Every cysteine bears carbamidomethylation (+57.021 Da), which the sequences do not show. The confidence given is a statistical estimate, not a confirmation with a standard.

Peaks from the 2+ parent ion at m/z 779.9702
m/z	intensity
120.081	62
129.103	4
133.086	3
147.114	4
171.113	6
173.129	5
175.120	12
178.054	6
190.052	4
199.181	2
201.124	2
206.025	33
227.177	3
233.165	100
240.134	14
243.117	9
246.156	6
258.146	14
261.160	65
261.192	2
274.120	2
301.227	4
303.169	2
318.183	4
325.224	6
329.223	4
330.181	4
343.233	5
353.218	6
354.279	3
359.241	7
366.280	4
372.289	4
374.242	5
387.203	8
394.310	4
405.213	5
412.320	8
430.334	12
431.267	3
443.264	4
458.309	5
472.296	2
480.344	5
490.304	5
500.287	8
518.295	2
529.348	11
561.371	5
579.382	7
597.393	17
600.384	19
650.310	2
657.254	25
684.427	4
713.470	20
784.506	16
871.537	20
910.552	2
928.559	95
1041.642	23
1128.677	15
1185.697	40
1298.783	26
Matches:
1. FILGSIGSAIAAVIAR	secure, 99%
Elemental formula: C72H123N19O19 | Calculated monoisotopic mass: 1557.9243 Da | Share of listed intensity explained: 74% | Backbone bonds with an ion: 14 of 15 | Source protein: Interferon alpha-inducible protein 27, mitochondrial (IFI27, P40305) | Residues: 105-120 | Species: Homo sapiens | Measured neutral mass: 1557.926 Da | Order not fixed by the main ion series: F1-I2
Fragment matches: 175.12 y1+, 246.16 y2+, 359.24 y3+, 458.31 y4+, 529.35 y5+, 600.38 y6+, 713.47 y7+, 784.51 y8+, 871.54 y9+, 928.56 y10+, 1041.64 y11+, 1128.68 y12+, 1185.70 y13+, 1298.78 y14+, 261.16 b2+, 374.24 b3+, 431.27 b4+, 518.30 b5+, 910.55 y10-H2O+, 500.29 b5-H2O+, 233.17 a2+, 490.30 a5+, 171.11 LG internal, 173.13 SI-CO internal, 199.18 IL-CO internal, 201.12 SI internal, 227.18 IL internal, 240.13 LGS-H2O internal, 258.15 LGS internal, 120.08 imm. F

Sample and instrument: Sample origin: Homo sapiens. Sample details: material: colon tissue; method: LC-MS/MS, Q Exactive HF. Digestion: trypsin. Peptides were fragmented with HCD.